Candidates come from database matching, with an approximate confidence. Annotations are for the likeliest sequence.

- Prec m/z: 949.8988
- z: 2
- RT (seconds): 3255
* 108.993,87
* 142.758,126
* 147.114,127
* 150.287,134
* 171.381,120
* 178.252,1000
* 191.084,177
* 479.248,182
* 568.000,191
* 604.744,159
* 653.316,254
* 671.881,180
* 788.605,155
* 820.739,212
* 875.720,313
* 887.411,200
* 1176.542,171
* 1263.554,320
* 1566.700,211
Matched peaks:
m/z 147.114: y1 +K
m/z 479.248: y5
m/z 653.316: y7 +SS
m/z 887.411: y9 +SF
m/z 1176.542: y12 +STT
m/z 1263.554: y13 +S
m/z 1566.700: y16 +SSE
m/z 191.084: a2
Sequences that fit:
1. SMNSSESSTTSFSSGSTSK (probable)
Formula: C73H119N21O36S | Calculated monoisotopic mass: 1897.7847 Da | Share of listed intensity explained: 38% | Bond coverage: 7 of 18 | Residues whose order the peaks leave open: S1-N3, S4-E6, S8-T10, S11-F12, G15-S18

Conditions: Experimental condition: organism: Saccharomyces cerevisiae. Digested with trypsin. The spectra were recorded with HCD fragmentation.